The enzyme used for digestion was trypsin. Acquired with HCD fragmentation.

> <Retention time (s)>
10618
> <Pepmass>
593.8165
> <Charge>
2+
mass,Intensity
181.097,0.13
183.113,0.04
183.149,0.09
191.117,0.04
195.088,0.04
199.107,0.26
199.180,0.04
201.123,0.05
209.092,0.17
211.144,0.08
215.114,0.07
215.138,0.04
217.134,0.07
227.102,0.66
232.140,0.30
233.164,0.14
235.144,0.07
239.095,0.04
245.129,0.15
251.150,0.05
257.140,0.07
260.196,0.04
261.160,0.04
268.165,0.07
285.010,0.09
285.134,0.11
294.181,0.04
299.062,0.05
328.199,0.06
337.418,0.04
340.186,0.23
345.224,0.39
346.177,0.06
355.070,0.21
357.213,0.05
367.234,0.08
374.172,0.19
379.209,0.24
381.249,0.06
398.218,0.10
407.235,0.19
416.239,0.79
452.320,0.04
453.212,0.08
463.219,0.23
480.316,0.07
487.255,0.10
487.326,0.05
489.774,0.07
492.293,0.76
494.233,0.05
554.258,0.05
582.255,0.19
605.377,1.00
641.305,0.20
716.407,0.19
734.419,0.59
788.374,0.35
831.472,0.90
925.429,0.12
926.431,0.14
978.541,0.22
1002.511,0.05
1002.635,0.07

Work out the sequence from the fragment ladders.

A neutral mass of 1185.618 Da follows from the precursor at m/z 593.8165 with charge 2+.

The y-ion series, read from the C-terminus, with a start of 19.018 (water plus a proton):
y2 232.140: +213.122 = possibly G + R, or N + V (order not shown)
y3 345.224: +113.084 = L/I
y4 492.293: +147.069 = F
y5 605.377: +113.084 = L/I
y6 734.419: +129.042 = E
y7 831.472: +97.053 = P
y8 978.541: +147.069 = F
The last y ion falls 208.08 short of MH+, which corresponds to possibly A + H (order not shown)

We read the b series from the N-terminus, starting from a proton (1.007):
b2 209.092: +208.085 = possibly A + H (order not shown)
b4 453.212: +244.120 = possibly F + P, or L/I + M (order not shown)
b5 582.255: +129.043 = E

Combined: (208.085 Da)FPELFL(213.122 Da). These steps give only the mass of each gap. I and L are not distinguished.

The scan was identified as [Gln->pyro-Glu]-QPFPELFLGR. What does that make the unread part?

The gap of 208.085 is [Gln->pyro-Glu]-QP, calculated 208.085.
The gap of 213.122 is GR, calculated 213.123.
Calculated mass 1185.618 Da; observed 1185.618 Da.

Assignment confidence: 99%
Explained peaks: 605.377 is y5; 831.472 is y7; 416.239 is y7²⁺; 492.293 is y4; 227.102 is internal PE; 734.419 is y6; 345.224 is y3; 232.140 is y2; 199.107 is internal PE-CO; 340.186 is internal PEL; 978.541 is y8; 582.255 is b5; 716.407 is y6-H2O; 407.235 is y7-H2O²⁺; 374.172 is internal FPE; 209.092 is b2; 245.129 is internal PF; 233.164 is internal LF-CO; 181.097 is a2; 487.255 is internal FPEL; 453.212 is b4; 215.114 is y2-NH3; 217.134 is internal PF-CO; 489.774 is y8²⁺; 328.199 is y3-NH3; 554.258 is a5; 261.160 is internal LF